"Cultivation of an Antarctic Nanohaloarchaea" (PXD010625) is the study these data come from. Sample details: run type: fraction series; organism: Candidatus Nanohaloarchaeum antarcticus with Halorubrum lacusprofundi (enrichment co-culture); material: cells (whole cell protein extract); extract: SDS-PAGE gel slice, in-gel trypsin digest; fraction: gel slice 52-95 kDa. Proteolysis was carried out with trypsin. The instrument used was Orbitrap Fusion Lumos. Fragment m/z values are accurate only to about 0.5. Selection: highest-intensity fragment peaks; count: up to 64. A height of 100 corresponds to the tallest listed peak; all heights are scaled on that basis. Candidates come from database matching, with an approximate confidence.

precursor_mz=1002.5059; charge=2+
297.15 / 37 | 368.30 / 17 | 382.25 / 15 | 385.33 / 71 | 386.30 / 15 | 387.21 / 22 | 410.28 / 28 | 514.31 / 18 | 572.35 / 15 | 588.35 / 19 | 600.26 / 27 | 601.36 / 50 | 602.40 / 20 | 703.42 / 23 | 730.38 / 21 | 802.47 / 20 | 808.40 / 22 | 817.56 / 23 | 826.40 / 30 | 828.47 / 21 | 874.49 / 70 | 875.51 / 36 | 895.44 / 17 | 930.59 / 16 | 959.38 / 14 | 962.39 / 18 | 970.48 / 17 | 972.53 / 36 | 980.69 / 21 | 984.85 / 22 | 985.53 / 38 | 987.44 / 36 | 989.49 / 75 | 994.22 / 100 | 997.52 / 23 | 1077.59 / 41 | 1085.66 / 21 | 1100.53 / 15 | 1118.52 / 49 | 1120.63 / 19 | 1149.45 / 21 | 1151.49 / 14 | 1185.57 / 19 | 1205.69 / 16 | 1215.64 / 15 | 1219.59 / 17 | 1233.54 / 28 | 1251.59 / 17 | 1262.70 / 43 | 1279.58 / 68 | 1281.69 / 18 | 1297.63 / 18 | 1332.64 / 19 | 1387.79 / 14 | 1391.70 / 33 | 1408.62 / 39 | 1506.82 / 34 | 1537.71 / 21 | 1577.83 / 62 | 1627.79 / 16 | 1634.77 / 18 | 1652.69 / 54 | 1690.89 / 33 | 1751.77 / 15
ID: QQIAD(+57.02)EGKFQVDNDLVK
Match probability: 25%
Lower-ranked matches: (+57.02)-QQIADEGKFQVDNDLVK (confidence 10%); none of these (confidence 65%)
Peak assignments for the first candidate: [(874.49, "y15^2"), (1262.70, "y11"), (1077.59, "y9"), (1391.70, "y12"), (703.42, "y6"), (802.47, "y7"), (1185.57, "b10-NH3"), (588.35, "y5"), (1634.77, "y14"), (930.59, "y8"), (1627.79, "b14-H2O"), (1205.69, "y10")]